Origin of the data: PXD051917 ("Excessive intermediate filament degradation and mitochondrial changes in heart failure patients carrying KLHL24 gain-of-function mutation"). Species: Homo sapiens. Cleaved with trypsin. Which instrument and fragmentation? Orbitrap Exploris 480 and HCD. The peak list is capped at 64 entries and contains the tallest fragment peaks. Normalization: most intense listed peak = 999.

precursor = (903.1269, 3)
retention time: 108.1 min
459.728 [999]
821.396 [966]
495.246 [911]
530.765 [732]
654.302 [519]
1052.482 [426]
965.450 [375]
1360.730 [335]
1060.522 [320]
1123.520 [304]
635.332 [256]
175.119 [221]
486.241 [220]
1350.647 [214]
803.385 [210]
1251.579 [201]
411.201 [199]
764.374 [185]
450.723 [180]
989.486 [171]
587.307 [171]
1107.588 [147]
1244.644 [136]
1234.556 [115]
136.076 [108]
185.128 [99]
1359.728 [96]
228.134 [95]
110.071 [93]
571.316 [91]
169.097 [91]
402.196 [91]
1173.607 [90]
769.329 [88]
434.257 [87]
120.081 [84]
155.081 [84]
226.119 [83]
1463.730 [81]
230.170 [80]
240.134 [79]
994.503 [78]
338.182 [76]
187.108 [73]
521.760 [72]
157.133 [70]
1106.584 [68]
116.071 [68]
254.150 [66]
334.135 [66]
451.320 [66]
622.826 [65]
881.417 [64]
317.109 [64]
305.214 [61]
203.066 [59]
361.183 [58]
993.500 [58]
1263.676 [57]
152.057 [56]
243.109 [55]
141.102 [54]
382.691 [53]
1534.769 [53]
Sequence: [+304.2071]-SAGDEGPAALAIVQASPVDC[+57.0215]GVYR
Match confidence: high
Modified residues: a TMTpro tag on the N-terminus and carbamidomethylation on C20; Chemical formula: C110[13C]7H188N30[15N]2O39S; Calculated monoisotopic mass: 2706.3608 Da; Error: -0.7 ppm; Share of listed intensity explained: 51%; Order not fixed by the main ion series: S1-D4, P7-A8, P17-V18, C20-V22
Fragment ions: 136.076 is immonium Y | 141.102 is int PA-CO | 155.081 is int GP | 157.133 is int AL-CO | 169.097 is int PA | 175.119 is y1 | 185.128 is int AL | 226.119 is int GPA | 228.134 is int VQ | 240.134 is int PAA | 305.214 is tag ion | 338.182 is y2 | 635.332 is b4 | 654.302 is y5 | 764.374 is b5 | 769.329 is y6 | 803.385 is b6-H2O | 821.396 is b6 | 965.450 is y8 | 989.486 is b8 | 1052.482 is y9 | 1060.522 is b9 | 1123.520 is y10 | 1173.607 is b10 | 1234.556 is y11-NH3 | 1244.644 is b11 | 1251.579 is y11 | 1350.647 is y12 | 1463.730 is y13 | 1534.769 is y14